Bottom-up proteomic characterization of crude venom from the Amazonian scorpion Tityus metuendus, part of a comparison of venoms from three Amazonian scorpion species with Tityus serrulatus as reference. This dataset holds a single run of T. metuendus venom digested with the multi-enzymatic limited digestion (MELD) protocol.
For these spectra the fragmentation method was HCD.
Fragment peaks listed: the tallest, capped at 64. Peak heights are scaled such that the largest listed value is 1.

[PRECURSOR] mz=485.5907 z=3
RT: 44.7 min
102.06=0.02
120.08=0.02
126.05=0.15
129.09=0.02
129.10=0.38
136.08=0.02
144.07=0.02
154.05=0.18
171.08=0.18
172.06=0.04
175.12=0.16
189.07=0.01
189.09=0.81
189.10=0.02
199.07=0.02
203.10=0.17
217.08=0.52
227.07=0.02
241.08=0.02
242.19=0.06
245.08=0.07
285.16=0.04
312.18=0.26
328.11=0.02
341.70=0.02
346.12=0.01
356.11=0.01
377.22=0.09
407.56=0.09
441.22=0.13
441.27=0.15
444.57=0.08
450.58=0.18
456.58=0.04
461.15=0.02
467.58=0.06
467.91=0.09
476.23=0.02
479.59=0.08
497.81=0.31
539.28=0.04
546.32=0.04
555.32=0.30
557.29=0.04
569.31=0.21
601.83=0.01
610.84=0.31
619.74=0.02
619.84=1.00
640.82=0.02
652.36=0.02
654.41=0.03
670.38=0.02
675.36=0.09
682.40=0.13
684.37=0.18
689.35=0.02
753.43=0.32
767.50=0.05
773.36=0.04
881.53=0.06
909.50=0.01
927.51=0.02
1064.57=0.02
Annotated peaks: 175.12: y1 | 312.18: y2 | 441.22: y3 | 569.31: y4 | 285.16: y4++ | 682.40: y5 | 341.70: y5++ | 753.43: y6 | 377.22: y6++ | 881.53: y7 | 441.27: y7++ | 497.81: y8++ | 555.32: y9++ | 619.84: y10++ | 684.37: y11++ | 456.58: y11+++ | 217.08: b2 | 346.12: b3 | 461.15: b4 | 773.36: b7 | 640.82: b11++ | 546.32: y9-H2O++ | 610.84: y10-H2O++ | 675.36: y11-H2O++ | 199.07: b2-H2O | 328.11: b3-H2O | 189.09: a2 | 479.59: precursor-H2O+++ | 227.07: internal ED-H2O | 242.19: internal LK | 245.08: internal ED | 102.06: imm. E
Leading candidate: SEEDLKAIKEHR 99%
Modified residues: none
Elemental formula: C61H103N19O22
Calculated mass: 1453.7525 Da
Bonds covered: 11 of 11
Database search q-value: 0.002
Neutral mass: 1453.750 Da
Residues whose order the peaks leave open: none